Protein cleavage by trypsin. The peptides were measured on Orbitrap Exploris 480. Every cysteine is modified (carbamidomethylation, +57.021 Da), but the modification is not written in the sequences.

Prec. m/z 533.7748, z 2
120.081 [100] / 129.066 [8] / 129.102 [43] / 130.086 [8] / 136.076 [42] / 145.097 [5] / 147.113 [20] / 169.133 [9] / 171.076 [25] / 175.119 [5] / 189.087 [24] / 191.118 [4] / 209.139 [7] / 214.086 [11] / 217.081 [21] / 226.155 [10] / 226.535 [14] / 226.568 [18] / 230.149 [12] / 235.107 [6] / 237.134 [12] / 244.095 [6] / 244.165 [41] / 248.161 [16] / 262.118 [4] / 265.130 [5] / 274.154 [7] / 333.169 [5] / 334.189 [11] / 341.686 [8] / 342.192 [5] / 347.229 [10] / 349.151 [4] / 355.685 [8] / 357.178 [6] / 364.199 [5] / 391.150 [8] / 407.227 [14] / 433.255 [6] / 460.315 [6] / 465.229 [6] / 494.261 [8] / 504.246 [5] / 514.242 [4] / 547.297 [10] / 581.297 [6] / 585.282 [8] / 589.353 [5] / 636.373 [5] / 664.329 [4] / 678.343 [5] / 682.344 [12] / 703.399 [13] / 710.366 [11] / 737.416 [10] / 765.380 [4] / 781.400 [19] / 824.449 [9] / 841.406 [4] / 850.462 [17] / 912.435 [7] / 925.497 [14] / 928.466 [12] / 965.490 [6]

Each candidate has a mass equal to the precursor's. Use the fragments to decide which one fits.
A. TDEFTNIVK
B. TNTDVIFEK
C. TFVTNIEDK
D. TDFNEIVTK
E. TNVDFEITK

Option D. b and y ions matched to peaks: 4 for A, 2 for B, 2 for C, 9 for D and 3 for E.

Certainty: near certain
Assigned peaks:
mz,ion
120.081,imm(F)
129.102,y1-H2O+
189.087,a2+
217.081,b2+
147.113,y1+
850.462,y7+
248.161,y2+
703.399,y6+
230.149,y2-H2O+
347.229,y3+
130.086,y1-NH3+
357.178,int(NEI)
965.490,y8+
460.315,y4+
504.246,int(FNEI)
589.353,y5+